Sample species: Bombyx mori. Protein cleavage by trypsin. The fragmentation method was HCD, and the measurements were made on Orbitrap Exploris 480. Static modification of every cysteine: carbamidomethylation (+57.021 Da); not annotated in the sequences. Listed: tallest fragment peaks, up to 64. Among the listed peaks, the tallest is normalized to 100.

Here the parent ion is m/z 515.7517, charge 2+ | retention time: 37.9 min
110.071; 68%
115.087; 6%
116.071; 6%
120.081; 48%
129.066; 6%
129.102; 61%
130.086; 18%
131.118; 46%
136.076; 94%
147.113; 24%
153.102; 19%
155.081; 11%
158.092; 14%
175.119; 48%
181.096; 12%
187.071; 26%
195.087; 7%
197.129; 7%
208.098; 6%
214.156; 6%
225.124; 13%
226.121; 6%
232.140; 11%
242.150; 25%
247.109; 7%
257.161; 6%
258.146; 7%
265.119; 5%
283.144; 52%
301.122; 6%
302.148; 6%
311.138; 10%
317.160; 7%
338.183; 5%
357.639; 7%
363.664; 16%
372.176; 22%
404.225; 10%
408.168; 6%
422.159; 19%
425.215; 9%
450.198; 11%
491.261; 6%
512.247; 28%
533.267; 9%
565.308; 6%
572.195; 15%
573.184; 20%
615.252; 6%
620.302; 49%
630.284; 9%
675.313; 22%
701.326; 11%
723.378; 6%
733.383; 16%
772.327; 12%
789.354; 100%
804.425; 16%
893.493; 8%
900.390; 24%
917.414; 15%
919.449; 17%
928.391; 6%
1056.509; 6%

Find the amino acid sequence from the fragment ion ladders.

The neutral mass of the precursor (m/z 515.7517, 2+) is 1029.489 Da.

y series | from C-terminus | start H2O + H+ (19.018):
y1 175.119: +156.101 = R
y2 338.183: +163.064 = Y
y3 425.215: +87.032 = S
y4 512.247: +87.032 = S
y5 675.313: +163.066 = Y
y6 789.354: +114.041 = N
y7 917.414: +128.060 = Q
How far from the last y ion to MH+? 113.08 = L/I

The match is LQNYSSYR (calculated mass 1029.488 Da). Note that the steps do not separate L from I.

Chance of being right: 99%
Peak labels: y1 at 175.12 | y2 at 338.18 | y3 at 425.22 | y4 at 512.25 | y5 at 675.31 | y6 at 789.35 | y7 at 917.41 | b2 at 242.15 | y1-NH3 at 158.09 | y6-NH3 at 772.33 | y7-NH3 at 900.39 | b2-NH3 at 225.12 | a2 at 214.16 | Y immonium at 136.08
Another precursor seems to contribute: KNTFHDAISETQR (3+), giving y3 at 404.23 | b4 at 491.26 | y4 at 533.27 | y5 at 620.30 | y6 at 733.38 | y7 at 804.43 | y8 at 919.45 | y9 at 1056.51